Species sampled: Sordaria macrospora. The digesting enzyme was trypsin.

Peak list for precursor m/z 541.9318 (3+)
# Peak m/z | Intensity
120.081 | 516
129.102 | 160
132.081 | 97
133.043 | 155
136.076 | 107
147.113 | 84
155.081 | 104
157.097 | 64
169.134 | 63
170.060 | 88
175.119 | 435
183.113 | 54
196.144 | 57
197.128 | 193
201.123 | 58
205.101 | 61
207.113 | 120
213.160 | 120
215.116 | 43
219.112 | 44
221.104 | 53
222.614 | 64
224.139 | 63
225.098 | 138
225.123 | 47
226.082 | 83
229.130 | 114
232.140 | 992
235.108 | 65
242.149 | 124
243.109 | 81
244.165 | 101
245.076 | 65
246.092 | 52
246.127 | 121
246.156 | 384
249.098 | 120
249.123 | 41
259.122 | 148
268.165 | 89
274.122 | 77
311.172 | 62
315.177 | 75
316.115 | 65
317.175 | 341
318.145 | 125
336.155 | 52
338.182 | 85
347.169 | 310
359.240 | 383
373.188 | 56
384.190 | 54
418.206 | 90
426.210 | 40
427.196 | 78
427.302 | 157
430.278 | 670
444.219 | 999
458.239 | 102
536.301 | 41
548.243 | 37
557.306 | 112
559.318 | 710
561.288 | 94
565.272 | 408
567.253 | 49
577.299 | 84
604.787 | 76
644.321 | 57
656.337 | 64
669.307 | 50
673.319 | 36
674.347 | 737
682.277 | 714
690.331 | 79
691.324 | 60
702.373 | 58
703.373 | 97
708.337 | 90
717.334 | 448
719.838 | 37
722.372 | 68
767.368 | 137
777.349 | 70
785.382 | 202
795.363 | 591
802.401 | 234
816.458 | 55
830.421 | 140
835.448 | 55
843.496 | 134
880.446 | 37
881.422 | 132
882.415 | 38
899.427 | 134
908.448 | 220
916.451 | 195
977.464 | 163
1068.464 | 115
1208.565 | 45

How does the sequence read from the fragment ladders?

The uncharged mass of the precursor at m/z 541.9318 (3+) is 1622.774 Da.

y series, C-terminal end first, starting from the mass of water plus a proton (19.018):
y1 175.119: +156.101 = R
y2 246.156: +71.037 = A
y3 359.240: +113.084 = L/I
y4 430.278: +71.038 = A
y5 559.318: +129.040 = E
y6 674.347: +115.029 = D
y7 802.401: +128.054 = Q
y8 916.451: +114.050 = N
Between the last y ion and the whole peptide (MH+): 707.33 = an unassigned stretch

Beginning at a proton (1.007), read the b ions from the N-terminus:
b2 242.149: +241.142 = possibly L/I + Q (order not shown)
b 577.299: +335.150 = an unassigned stretch
b 708.337: +131.038 = M

Together the steps give [gap 241.142][gap 335.150]MNQDEALAR, with each open stretch written as its mass. I and L are not distinguished.

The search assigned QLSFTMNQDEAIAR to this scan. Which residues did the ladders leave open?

The gap of 241.142 is QL, calculated 241.143.
The gap of 335.150 is SFT, calculated 335.148.
Peptide mass: 1622.772 Da (calculated).

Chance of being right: 0.99
Interpreted peaks: 674.35 -> y6; 559.32 -> y5; 430.28 -> y4; 120.08 -> imm(F); 175.12 -> y1; 246.16 -> y2; 359.24 -> y3; 802.40 -> y7; 785.38 -> y7-NH3; 916.45 -> y8; 899.43 -> y8-NH3; 318.15 -> internal SFT-H2O; 242.15 -> b2; 229.13 -> y2-NH3; 458.24 -> b4-H2O; 708.34 -> b6; 577.30 -> b5; 690.33 -> b6-H2O; 316.12 -> internal DEA; 656.34 -> y6-H2O; 224.14 -> b2-H2O; 311.17 -> b3-H2O; 336.16 -> internal SFT; 225.12 -> b2-NH3